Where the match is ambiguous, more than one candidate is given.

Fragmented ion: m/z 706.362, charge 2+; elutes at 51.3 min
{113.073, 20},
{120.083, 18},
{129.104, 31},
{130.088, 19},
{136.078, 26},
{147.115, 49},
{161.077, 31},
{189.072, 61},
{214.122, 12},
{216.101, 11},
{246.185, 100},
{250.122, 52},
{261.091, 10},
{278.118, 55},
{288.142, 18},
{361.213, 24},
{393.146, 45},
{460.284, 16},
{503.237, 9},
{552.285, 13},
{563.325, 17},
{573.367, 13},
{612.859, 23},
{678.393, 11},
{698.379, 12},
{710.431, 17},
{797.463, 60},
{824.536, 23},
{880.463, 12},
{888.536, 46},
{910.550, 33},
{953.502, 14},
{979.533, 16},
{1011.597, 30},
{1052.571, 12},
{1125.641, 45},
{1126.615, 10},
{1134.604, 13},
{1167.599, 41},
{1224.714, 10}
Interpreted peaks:
| m/z | ion |
|---|---|
| 147.115 | y1 +K |
| 678.393 | y6 |
| 888.536 | y8 +PI |
| 1134.604 | y10 +DM |
| 278.118 | b2 +NY |
| 393.146 | b3 +D |
| 129.104 | y1-18 |
| 130.088 | y1-17 |
| 824.536 | y8-64 |
| 261.091 | b2-17 |
| 250.122 | a2 |
| 136.078 | imm Y |
Candidate: NYDMPIIM(ox)VTAK
Match probability: 0.90
Mods: oxidation on M8
Molecular formula: C62H102N14O19S2
Theoretical neutral mass: 1410.6887 Da
Explained intensity: 35%
Cleavages seen: 5 of 11
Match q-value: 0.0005
Observed mass: 1410.709 Da
Stretches of unproven order: N1-Y2, P5-I6, I7-A11
Likely co-fragmented peptide: GMVNTISHLVDVK [z=2] - b2 189.072, y2 246.185, b3 288.142, y3 361.213, y4 460.284, b5 503.237, y5 573.367, y6 710.431, y7 797.463, y8 910.550, b9 953.502, y9 1011.597, b10 1052.571, y10 1125.641, b11 1167.599, y11 1224.714

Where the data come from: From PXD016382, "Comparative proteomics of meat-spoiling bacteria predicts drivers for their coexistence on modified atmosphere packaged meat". Conditions of this sample: material: bacterial cells; medium: meat simulation medium; time: exponential growth phase. The sample was digested using trypsin. Peptides were fragmented with HCD and the spectra were recorded on Q Exactive HF-X.